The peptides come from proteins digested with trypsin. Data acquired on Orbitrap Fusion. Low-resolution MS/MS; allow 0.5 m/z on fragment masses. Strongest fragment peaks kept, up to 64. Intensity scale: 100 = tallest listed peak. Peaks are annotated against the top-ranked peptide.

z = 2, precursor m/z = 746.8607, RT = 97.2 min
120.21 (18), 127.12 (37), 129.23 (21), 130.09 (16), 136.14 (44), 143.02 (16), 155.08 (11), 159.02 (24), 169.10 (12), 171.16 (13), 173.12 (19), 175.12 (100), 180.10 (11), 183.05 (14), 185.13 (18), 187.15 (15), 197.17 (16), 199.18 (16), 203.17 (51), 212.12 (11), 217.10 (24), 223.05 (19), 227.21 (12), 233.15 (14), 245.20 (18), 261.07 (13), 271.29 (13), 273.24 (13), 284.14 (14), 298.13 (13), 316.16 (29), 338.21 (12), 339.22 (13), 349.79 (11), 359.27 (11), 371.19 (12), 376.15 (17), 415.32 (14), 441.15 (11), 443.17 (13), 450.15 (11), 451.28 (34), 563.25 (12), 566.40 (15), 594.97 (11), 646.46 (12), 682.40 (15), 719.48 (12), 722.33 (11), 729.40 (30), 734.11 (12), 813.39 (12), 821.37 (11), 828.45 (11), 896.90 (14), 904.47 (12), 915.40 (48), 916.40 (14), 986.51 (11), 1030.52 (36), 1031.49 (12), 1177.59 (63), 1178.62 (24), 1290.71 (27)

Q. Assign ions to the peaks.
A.
- y1 or a2, 175.12
- y9, 1177.59
- b2, 203.17
- y7, 915.40
- Y immonium, 136.14
- y8, 1030.52
- y3, 451.28
- y5, 729.40
- b3, 316.16
- y10, 1290.71
- y9 isotope, 1178.62
- b2-H2O, 185.13
- F immonium, 120.21
- y4, 566.40
- y7 isotope, 916.40
- b3-H2O, 298.13
- y2, 338.21
- y8 isotope, 1031.49
- y6, 828.45

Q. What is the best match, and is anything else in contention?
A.
1. AMIFDSVYDIYR [confident]

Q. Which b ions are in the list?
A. b2 and b3.

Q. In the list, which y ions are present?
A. y2, y3, y4, y5, y6, y7, y8, y9 and y10.

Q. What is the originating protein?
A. Elongation factor 4 (lepA, I7G5I5), residues 248 to 259.